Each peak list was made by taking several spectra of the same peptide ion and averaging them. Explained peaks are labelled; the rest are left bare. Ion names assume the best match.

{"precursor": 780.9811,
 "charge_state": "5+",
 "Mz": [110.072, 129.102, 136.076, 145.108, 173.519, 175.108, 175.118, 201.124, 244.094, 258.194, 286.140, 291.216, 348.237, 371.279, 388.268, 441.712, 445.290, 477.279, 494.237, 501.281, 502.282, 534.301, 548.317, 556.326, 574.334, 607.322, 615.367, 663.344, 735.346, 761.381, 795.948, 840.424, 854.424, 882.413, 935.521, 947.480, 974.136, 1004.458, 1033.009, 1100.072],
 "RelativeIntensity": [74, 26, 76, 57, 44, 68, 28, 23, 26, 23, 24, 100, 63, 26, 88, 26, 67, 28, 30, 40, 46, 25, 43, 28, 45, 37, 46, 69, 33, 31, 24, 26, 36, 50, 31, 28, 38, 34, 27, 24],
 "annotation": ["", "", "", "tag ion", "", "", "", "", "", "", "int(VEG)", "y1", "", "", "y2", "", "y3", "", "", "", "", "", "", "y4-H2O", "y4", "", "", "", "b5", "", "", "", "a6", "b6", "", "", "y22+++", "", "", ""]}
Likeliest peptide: [+144.1021]-TVM[+15.9949]ENFVAFVDK[+144.1021]C[+57.0215]C[+57.0215]AADDK[+144.1021]EAC[+57.0215]FAVEGPK[+144.1021] - 90%
Modified residues: an iTRAQ 4-plex tag on the N-terminus, oxidation on M3, an iTRAQ 4-plex tag on K12, carbamidomethylation on C13, carbamidomethylation on C14, an iTRAQ 4-plex tag on K19, carbamidomethylation on C22 and an iTRAQ 4-plex tag on K29; Explained intensity: 34%; Bond coverage: 7 of 28; Stretches of unproven order: T1-N5, A8-V25

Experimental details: Sample species: Plasmodium falciparum. Peptide fragmentation: HCD.